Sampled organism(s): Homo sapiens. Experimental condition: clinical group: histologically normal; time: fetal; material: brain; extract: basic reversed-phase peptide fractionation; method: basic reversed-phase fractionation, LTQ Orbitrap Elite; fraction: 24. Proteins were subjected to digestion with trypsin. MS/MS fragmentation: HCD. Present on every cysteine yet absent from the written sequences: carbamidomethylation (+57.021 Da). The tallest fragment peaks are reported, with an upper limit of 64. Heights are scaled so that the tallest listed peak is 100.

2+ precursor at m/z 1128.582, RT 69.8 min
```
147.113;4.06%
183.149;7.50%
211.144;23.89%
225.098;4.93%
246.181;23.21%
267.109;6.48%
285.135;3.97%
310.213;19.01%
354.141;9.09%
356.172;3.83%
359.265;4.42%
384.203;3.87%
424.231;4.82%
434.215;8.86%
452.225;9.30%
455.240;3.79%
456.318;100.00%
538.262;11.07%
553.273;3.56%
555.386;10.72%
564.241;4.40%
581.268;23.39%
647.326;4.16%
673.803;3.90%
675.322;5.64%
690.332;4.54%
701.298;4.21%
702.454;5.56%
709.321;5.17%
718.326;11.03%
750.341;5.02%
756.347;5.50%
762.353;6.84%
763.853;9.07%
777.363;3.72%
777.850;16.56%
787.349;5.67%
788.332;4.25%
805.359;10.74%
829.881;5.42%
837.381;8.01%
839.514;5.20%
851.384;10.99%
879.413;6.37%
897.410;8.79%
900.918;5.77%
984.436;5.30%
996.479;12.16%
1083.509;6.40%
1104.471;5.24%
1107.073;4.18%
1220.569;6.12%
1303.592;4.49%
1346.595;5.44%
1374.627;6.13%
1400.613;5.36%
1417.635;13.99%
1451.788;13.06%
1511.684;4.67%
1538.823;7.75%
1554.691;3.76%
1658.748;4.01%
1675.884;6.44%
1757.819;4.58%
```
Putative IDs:
1) (+43.01)-AISHEHSPSDLEAHFVPLVK - 0.99
Modified residues: carbamylation on the N-terminus
Formula: C101H154N28O31
Monoisotopic mass: 2255.1335 Da
Intensity explained: 74%
Protein match: Serine/threonine-protein phosphatase 2A 65 kDa regulatory subunit A alpha isoform (PPP2R1A, P30153)
Residues: 114-133
Taxon: Homo sapiens
Residues the ladder does not order: A1-H4, P8-D10, L11-E12
Assigned peaks: 456.32 = y4, 211.14 = int(PL), 581.27 = b5, 246.18 = y2, 310.21 = int(VPL), 777.85 = b14^2, 1417.64 = b13, 1451.79 = y13, 718.33 = b6, 851.38 = b15^2, 805.36 = b7, 555.39 = y5, 452.23 = b4, 354.14 = int(SHE), 434.22 = b4-18, 1538.82 = y14, 183.15 = int(PL-28), 267.11 = int(HE), 1675.88 = y15, 900.92 = b16^2, 787.35 = b7-18, 702.45 = y6, 1346.60 = b12, 1104.47 = b10, 839.51 = y7, 709.32 = b13^2, 225.10 = int(SH), 424.23 = a4, 690.33 = a6, 359.27 = y3, 147.11 = y1, 285.14 = int(HF), 673.80 = b12^2, 384.20 = int(HFV), 356.17 = int(AHF), 455.24 = int(AHFV), 1554.69 = b14, 777.36 = a7, 553.27 = a5